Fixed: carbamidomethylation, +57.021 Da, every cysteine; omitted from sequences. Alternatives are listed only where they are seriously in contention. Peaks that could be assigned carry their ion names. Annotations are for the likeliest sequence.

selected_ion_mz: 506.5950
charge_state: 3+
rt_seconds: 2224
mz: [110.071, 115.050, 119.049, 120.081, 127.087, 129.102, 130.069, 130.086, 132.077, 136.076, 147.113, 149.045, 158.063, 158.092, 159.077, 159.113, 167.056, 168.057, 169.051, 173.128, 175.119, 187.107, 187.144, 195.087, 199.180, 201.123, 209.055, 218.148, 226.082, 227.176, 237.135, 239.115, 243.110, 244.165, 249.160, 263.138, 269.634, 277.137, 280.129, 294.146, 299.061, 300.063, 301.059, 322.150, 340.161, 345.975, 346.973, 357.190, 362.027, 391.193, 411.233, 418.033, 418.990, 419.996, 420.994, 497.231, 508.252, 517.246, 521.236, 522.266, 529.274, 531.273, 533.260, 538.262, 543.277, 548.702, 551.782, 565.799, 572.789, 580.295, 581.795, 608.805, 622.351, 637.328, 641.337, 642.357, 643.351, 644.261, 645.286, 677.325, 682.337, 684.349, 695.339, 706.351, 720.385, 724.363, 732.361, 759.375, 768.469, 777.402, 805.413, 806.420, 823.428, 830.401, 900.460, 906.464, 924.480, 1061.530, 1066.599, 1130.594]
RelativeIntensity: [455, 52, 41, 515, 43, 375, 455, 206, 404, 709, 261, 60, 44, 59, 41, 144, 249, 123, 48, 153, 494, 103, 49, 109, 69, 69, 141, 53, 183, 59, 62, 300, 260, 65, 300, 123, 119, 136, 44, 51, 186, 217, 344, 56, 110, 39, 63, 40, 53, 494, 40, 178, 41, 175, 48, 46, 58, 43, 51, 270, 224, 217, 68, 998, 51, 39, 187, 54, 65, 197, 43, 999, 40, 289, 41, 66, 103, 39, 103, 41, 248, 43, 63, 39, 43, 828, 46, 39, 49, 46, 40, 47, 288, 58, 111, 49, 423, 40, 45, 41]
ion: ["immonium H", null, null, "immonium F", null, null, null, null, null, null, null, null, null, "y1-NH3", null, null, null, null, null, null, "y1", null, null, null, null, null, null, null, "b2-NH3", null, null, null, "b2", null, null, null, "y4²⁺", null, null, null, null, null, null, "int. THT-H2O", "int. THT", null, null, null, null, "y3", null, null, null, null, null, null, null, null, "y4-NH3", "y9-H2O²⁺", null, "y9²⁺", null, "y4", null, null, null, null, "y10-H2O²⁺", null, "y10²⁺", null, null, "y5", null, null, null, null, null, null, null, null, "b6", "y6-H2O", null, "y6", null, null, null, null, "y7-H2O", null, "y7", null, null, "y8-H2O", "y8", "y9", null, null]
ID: NQITHTVSVFSER (prob. 0.99)
Elemental formula: C65H104N20O22
Precursor mass error: -0.2 ppm
Bond coverage: 10 of 12
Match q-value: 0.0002
Protein: Collagen alpha-6(VI) chain (COL6A6, A6NMZ7)
Protein positions: 409-421
Protein's organism: Homo sapiens
Stretches of unproven order: N1-Q2, S11-E12

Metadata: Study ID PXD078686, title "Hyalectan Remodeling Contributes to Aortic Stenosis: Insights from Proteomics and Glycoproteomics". The sample is from Homo sapiens. Experimental condition: material: aortic valve leaflet; extract: 4 M guanidine hydrochloride extract (core matrisome), deglycosylated. The digest was prepared with trypsin. The spectra come from Q Exactive HF, and fragmentation was by HCD.